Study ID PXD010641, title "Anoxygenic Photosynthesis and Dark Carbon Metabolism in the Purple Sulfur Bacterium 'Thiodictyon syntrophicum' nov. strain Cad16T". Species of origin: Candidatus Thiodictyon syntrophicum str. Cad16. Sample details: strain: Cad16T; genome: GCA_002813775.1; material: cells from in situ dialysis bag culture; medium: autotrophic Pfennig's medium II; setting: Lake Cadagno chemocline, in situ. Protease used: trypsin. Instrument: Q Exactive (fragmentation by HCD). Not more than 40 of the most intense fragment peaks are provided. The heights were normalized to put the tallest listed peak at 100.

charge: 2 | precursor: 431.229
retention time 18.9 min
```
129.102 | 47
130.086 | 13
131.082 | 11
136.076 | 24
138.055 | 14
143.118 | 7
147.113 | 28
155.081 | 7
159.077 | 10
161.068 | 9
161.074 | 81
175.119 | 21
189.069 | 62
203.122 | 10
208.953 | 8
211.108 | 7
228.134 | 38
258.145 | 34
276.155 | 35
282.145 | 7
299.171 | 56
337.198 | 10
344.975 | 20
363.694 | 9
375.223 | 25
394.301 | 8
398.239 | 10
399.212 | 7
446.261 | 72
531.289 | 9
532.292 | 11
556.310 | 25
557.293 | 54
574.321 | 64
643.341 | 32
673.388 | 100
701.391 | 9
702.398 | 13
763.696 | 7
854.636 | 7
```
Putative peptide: GMVQAVEK (prob. 0.99)
PTMs: none; Elemental formula: C36H64N10O12S; Monoisotopic mass: 860.4426 Da; Share of listed intensity explained: 74%; Bond coverage: 6 of 7; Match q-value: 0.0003; Protein match: Ribosome-recycling factor (frr, A0A2K8UCN4); Position in protein: 73-80; Protein's organism: Candidatus Thiodictyon; Neutral mass: 860.443 Da
Identified fragments: {"y1-H2O": 129.10, "y1-NH3": 130.09, "y1": 147.11, "a2": 161.07, "b2": 189.07, "internal VQ": 228.13, "y2-H2O": 258.15, "y2": 276.16, "internal VQA": 299.17, "y6^2": 337.20, "y3": 375.22, "internal VQAV": 398.24, "y4": 446.26, "y5-H2O": 556.31, "y5-NH3": 557.29, "y5": 574.32, "y6": 673.39}